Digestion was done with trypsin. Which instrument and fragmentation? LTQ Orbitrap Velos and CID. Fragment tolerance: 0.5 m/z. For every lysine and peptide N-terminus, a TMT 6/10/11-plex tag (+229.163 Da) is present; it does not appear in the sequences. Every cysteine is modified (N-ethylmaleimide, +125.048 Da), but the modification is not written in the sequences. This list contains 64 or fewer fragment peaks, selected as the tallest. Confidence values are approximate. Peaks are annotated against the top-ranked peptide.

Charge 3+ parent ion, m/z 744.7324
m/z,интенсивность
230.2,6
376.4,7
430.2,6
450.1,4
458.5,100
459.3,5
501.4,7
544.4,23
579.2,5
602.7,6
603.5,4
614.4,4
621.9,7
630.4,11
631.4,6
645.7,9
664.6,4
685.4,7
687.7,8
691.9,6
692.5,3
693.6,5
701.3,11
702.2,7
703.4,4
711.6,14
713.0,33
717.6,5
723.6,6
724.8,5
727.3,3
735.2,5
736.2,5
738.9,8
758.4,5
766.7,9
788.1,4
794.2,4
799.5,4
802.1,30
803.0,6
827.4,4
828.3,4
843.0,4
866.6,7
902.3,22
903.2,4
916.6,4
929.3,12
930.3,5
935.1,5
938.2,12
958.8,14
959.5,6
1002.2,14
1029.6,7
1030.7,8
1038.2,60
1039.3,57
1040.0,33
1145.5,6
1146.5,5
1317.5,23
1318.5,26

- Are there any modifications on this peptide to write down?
  No, there is none to report.

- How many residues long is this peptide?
  Peptide length = 16 residues.

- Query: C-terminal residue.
  Lysine, i.e. K.

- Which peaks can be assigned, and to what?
  458.5 (y6 2+) | 802.1 (y12 2+) | 1317.5 (b10) | 544.4 (y8 2+) | 902.3 (y14 2+) | 958.8 (y15 2+) | 929.3 (b15 2+ or b6) | 630.4 (b4) | 701.3 (b5) | 766.7 (y11 2+) | 738.9 (precursor-H2O 3+) | 1030.7 (y7) | 866.6 (y13 2+) | 376.4 (y1) | 501.4 (b3) | 430.2 (b2) | 1145.5 (b8) | 799.5 (y5-NH3) | 614.4 (y3-NH3)

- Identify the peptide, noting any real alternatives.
  SLAEACSEGDVNAVRK 99%

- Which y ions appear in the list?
  y1, y6, y7, y8, y11, y12, y13, y14 and y15.

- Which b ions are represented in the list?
  b2, b3, b4, b5, b8 and b10.